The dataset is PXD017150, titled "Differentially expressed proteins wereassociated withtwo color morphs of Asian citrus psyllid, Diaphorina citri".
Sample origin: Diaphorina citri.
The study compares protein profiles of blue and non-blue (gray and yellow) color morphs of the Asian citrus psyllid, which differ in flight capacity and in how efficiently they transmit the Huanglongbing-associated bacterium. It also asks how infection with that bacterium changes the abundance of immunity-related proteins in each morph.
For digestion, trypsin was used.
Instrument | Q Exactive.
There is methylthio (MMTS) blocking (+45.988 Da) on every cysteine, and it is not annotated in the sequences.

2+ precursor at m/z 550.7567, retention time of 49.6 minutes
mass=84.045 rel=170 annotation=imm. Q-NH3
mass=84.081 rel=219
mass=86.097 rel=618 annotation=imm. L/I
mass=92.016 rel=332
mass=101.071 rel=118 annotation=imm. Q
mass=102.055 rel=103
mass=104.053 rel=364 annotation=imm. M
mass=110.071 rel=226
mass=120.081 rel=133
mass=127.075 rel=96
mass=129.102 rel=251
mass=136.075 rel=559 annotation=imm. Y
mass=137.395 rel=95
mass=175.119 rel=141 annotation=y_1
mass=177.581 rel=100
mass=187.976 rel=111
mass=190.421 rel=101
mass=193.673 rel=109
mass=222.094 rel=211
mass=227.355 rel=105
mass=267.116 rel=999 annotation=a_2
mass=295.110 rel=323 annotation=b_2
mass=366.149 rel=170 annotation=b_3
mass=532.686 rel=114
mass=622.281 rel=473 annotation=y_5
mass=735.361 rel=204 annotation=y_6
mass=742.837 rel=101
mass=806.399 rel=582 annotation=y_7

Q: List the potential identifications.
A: MYAICGQIR
Assignment confidence: confident, 99%

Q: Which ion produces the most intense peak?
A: That peak, m/z 267.116, is a_2: the first 2 residues (MY), charge 1+, minus CO.

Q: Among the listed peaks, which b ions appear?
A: b2 and b3.

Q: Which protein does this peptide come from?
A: 40S ribosomal protein S21 (LOC103524841, Q0PXU5), residues 52 to 60.

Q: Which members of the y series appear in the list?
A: y1, y5, y6 and y7.